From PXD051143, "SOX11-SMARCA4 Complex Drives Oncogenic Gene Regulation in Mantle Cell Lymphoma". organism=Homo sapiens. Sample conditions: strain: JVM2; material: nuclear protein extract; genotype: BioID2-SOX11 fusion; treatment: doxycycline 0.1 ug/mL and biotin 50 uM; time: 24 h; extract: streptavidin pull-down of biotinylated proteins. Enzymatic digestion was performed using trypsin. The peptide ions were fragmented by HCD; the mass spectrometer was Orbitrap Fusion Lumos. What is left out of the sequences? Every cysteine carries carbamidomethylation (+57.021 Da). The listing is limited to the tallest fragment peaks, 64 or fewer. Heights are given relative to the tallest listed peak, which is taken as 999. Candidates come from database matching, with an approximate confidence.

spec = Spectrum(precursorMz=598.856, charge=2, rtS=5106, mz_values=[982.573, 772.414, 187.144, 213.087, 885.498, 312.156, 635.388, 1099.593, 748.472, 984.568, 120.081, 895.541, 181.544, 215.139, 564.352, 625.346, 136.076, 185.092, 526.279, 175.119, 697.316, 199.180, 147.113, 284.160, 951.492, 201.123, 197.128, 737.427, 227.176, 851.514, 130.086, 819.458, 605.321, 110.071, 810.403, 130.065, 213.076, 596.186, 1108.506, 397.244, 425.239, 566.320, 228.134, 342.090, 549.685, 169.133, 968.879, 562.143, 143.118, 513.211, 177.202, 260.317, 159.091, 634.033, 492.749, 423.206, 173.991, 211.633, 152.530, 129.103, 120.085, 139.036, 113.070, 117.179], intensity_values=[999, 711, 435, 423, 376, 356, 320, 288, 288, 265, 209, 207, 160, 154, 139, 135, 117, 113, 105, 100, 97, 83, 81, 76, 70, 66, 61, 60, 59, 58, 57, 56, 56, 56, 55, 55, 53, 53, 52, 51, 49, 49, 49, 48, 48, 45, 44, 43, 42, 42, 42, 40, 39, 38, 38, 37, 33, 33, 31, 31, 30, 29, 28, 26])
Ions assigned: y1 +R at 175.119 | y4 +YII at 564.352 | y5 +A at 635.388 | y6 +L at 748.472 | y7 +F at 895.541 | y8 +S at 982.573 | b2 +TL at 215.139 | b2-H2O at 197.128 | b3-H2O at 284.160 | a2 at 187.144 | immonium F at 120.081 | immonium Y at 136.076
Best hit: TLSFLAYIIR
Match confidence: very strong, 99%
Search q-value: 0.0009
Protein match: Transformation/transcription domain-associated protein (TRRAP, Q9Y4A5)
Protein's organism: Homo sapiens
Neutral mass: 1195.697 Da